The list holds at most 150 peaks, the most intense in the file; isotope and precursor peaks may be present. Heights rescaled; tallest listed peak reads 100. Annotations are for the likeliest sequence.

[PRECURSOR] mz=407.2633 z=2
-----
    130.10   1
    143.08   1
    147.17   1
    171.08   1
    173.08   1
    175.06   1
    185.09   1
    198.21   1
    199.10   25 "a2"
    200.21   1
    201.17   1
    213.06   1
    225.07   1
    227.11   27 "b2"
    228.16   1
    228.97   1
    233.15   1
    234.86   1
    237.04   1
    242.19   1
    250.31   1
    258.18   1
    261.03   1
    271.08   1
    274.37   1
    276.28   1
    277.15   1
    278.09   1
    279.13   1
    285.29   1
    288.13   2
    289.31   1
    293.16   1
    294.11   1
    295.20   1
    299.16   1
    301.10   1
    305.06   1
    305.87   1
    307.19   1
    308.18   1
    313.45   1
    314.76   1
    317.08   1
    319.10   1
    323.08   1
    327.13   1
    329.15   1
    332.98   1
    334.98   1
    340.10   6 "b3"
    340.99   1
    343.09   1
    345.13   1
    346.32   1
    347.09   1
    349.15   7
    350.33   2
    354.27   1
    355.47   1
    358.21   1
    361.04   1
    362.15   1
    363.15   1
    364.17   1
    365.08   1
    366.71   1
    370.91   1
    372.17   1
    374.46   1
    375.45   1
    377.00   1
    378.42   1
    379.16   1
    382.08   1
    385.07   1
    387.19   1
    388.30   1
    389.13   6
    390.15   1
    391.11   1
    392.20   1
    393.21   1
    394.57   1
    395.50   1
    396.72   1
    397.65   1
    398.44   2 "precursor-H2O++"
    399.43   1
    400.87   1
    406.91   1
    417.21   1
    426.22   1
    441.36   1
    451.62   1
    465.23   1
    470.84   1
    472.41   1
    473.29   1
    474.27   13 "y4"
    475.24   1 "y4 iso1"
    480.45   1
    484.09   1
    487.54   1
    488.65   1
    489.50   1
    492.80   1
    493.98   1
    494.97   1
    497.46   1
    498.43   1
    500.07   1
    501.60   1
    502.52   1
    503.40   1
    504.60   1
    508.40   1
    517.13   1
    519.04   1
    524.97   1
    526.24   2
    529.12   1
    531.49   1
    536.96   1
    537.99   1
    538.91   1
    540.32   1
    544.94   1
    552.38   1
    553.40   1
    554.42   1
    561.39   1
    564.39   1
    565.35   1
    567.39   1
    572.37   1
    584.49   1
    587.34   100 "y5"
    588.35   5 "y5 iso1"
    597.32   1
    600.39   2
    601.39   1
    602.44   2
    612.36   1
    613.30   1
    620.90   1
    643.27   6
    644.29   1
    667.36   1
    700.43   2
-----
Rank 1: IILGEIR
Certainty: 98%
Modifications: none; Theoretical neutral mass: 812.5120 Da; Mass error: +0.1 ppm; Share of listed intensity explained: 66%; Bond coverage: 2 of 6; Precursor neutral mass: 812.512 Da; Order not fixed by the main ion series: G4-R7

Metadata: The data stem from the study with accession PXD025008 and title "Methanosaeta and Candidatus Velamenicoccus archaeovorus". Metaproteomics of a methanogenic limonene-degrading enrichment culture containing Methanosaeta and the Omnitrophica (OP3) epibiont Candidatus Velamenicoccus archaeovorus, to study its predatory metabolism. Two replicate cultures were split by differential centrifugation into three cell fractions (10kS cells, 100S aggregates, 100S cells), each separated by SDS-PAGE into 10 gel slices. The sample: run type: fraction series; organism: Methanosaeta and Candidatus Velamenicoccus archaeovorus (enrichment culture); material: cells; medium: methanogenic medium with limonene as carbon source; extract: 10 000 S pellet (10kS cells); fraction: gel slice 02. Enzyme: trypsin. Acquired on LTQ Orbitrap Velos with CID. MS2 resolution: low (0.5 m/z tolerance).